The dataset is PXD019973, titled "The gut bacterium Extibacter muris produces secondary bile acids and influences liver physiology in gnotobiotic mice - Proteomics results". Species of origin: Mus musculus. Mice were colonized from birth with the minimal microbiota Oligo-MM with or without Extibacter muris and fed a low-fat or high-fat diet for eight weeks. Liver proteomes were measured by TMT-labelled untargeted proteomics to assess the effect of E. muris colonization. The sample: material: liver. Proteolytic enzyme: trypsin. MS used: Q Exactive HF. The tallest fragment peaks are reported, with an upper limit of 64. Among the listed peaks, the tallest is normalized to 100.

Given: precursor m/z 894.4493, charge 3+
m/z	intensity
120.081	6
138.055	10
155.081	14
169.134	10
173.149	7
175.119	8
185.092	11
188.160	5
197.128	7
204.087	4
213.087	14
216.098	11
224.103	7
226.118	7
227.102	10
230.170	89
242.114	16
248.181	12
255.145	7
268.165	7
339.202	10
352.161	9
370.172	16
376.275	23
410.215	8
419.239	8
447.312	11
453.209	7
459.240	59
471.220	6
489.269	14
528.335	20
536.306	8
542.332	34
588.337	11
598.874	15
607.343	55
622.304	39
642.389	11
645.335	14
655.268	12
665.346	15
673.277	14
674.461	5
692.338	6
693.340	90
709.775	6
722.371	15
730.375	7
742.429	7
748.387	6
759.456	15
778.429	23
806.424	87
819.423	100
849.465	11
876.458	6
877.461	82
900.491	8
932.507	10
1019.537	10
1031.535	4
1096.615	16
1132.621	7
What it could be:
  (tmt)-GGDYALAPGSQTSDLSLPDC(cam)K(tmt)A (probable)
Modified residues: a TMT 6/10/11-plex tag on the N-terminus, carbamidomethylation on C20 and a TMT 6/10/11-plex tag on K21 | Calculated mass: 2680.3420 Da | Intensity explained: 69% | Bond coverage: 13 of 21 | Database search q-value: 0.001 | Neutral mass: 2680.326 Da | Stretches of unproven order: G1-D3, P8-G9, S10-D14, K21-A22
Matched peaks:
| m/z | ion |
|---|---|
| 155.081 | internal PG |
| 185.092 | internal PD-28 |
| 213.087 | internal PD |
| 216.098 | internal SQ |
| 224.103 | internal PGS-18 |
| 226.118 | internal APG |
| 230.170 | tag ion |
| 242.114 | internal PGS |
| 339.202 | internal LAPG |
| 370.172 | internal PGSQ |
| 410.215 | y5(2+) |
| 447.312 | y2 |
| 459.240 | b3 |
| 471.220 | internal PGSQT |
| 607.343 | y3 |
| 622.304 | b4 |
| 665.346 | a5 |
| 693.340 | b5 |
| 722.371 | y4 |
| 730.375 | internal PDC(cam)K(tmt) |
| 778.429 | a6 |
| 806.424 | b6 |
| 819.423 | y5 |
| 849.465 | a7 |
| 877.461 | b7 |
| 932.507 | y6 |
| 1019.537 | y7 |
| 1031.535 | b9 |
| 1132.621 | y8 |